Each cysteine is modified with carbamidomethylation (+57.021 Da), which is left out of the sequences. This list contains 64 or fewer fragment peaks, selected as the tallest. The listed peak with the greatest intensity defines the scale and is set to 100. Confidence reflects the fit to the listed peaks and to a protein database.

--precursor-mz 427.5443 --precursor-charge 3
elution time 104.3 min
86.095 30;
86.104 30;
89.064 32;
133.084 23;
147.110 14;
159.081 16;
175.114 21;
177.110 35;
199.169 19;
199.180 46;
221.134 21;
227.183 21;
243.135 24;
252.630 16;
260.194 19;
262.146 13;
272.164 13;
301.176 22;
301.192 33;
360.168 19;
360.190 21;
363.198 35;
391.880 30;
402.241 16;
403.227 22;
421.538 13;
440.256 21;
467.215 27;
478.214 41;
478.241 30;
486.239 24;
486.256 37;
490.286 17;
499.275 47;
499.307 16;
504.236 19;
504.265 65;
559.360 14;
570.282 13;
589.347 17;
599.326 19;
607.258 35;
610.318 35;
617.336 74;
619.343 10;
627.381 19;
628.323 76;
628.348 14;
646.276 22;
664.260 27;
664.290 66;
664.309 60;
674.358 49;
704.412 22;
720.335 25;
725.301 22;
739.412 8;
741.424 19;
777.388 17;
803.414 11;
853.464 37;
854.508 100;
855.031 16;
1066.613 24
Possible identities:
- RM(ox)VTLGEDTSR, confident
Modifications: oxidation on M2
Formula: C50H89N17O20S
Monoisotopic mass: 1279.6190 Da
Precursor error: -6.2 ppm
Explained intensity: 32%
Bond coverage: 6 of 10
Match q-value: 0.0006
Precursor neutral mass: 1279.611 Da
Peak labels:
617.336: b5
664.290: y6
504.265: b4
674.358: b6
478.214: y4
486.256: b4-H2O
363.198: y3
607.258: y5
86.095: immonium L/I
646.276: y6-H2O
440.256: b4-CH4SO
599.326: b5-H2O
589.347: a5
777.388: y7
252.630: b4 2+
262.146: y2
421.538: p-H2O 3+
803.414: b7

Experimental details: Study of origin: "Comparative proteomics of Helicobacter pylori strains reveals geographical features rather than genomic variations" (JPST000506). Recorded for this sample: organism: Helicobacter pylori. Enzymatic digestion was performed using trypsin.